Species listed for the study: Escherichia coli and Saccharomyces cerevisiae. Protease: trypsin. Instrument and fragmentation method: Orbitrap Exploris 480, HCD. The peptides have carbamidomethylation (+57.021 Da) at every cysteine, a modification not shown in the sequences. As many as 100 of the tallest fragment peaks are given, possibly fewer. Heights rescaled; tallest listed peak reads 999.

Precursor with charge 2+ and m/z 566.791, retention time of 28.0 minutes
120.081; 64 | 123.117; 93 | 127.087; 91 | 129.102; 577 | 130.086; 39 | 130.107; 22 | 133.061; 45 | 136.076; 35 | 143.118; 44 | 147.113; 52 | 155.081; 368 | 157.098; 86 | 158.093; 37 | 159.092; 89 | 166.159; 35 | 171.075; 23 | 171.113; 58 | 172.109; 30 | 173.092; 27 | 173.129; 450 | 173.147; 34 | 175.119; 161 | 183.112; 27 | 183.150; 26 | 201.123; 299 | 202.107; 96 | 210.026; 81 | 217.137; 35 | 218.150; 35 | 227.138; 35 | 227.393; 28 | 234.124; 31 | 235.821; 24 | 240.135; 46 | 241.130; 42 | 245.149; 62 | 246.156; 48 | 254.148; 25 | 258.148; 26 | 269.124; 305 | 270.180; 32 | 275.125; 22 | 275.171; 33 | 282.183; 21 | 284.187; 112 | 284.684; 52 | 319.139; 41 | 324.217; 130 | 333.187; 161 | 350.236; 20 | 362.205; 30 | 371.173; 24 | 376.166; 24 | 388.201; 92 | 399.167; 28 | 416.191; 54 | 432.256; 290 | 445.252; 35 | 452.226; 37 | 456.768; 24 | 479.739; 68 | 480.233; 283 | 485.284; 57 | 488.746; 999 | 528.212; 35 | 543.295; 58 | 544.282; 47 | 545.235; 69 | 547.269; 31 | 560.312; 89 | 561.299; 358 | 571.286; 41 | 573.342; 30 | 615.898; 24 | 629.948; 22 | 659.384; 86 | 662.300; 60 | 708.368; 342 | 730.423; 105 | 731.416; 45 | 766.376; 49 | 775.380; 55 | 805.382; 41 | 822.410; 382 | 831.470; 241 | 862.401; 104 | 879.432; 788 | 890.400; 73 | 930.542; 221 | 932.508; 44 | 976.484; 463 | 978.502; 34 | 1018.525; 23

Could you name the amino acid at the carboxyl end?
R, that is, arginine.

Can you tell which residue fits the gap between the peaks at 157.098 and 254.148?
The spacing of 97.050 matches proline (P), whose residue mass is 97.053.

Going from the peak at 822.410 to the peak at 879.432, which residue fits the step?
The gap amounts to 57.022; the matching residue is glycine (G) at residue mass 57.021.

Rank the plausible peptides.
GVPGNFEVSAR [secure, 99%]

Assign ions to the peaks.
y1 175.119
y2 246.156
y3 333.187
y4 432.256
y5 561.299
y6 708.368
y7 822.410
y8 879.432
y9 976.484
y9++ 488.746
b2 157.098
b3 254.148
y1-NH3 158.093
y7-NH3 805.382
y8-NH3 862.401
y9-H2O++ 479.739
y9-NH3++ 480.233
a2 129.102
int(PG-CO) 127.087
int(PG) 155.081
int(PGN) 269.124
int(GNF) 319.139
int(PGNF) 416.191
int(PGNFE) 545.235
immonium F 120.081
a2 isotope 130.107